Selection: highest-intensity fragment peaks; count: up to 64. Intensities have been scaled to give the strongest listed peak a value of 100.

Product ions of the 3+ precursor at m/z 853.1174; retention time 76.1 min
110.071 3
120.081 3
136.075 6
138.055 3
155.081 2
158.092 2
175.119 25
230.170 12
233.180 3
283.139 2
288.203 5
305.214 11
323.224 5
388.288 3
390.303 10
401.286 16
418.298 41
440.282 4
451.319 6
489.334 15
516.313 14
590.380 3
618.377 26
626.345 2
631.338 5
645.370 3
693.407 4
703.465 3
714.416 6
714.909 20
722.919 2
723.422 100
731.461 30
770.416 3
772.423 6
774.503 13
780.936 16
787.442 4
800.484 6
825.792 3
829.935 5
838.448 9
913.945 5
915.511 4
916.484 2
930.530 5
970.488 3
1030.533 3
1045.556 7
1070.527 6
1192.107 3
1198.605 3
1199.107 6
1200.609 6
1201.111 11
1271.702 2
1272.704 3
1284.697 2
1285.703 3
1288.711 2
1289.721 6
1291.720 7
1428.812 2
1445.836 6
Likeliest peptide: [+304.2071]-IAELC[+47.9847]DDPK[+304.2071]ERDDILR
Confidence: 90%
Modified residues: a TMTpro tag on the N-terminus, trioxidation on C5 and a TMTpro tag on K9
Theoretical neutral mass: 2556.3351 Da
Mass error: -1.8 ppm
Bonds covered: 14 of 15
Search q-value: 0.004
Protein: Vinculin (VCL, P18206)
Residues: 418-433
Taxon: Homo sapiens
Observed mass: 2556.330 Da
Residues whose order the peaks leave open: P8-K9
Peak identities:
y(1)	175.119
y(2)	288.203
y(3)	401.286
y(4)	516.313
y(5)	631.338
y(6)	787.442
y(7)	916.484
y(9)	1445.836
y(9)^2	723.422
y(10)^2	780.936
y(11)^2	838.448
y(12)^2	913.945
y(13)^2	970.488
y(15)^2	1070.527
b(1)	418.298
b(2)	489.334
b(3)	618.377
b(4)	731.461
b(15)^2	1192.107
y(1)-17	158.092
y(6)-17	770.416
y(9)-17	1428.812
y(9)-18^2	714.416
y(9)-17^2	714.909
y(10)-17^2	772.423
y(11)-17^2	829.935
a(1)	390.303
a(3)	590.380
a(4)	703.465
internal PK[+304.2071]ERD	930.530
internal PK[+304.2071]ERDD	1045.556
intact tag	305.214

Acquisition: Material from Homo sapiens was analysed. The proteins had been digested by trypsin. The spectra come from Orbitrap Exploris 480, and fragmentation was by HCD.